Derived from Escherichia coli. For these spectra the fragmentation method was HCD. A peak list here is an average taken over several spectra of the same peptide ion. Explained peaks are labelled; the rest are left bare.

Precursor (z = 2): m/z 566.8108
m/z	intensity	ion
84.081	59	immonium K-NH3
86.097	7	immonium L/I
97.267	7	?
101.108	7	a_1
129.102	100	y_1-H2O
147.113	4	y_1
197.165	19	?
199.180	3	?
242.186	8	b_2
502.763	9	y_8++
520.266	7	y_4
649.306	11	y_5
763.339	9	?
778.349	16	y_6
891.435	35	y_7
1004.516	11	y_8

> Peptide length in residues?
A total of 9 residues.

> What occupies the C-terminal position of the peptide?
Lysine [K].

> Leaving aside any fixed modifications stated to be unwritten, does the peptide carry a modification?
Yes. Present: carbamidomethylation on C6.

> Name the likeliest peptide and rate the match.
{"KIIEEC(cam)GRK": 0.99}

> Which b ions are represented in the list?
b2.

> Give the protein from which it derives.
Uncharacterized oxidoreductase YghA (yghA, P0AG84), residues 93 to 101.

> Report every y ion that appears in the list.
y1, y4, y5, y6, y7 and y8.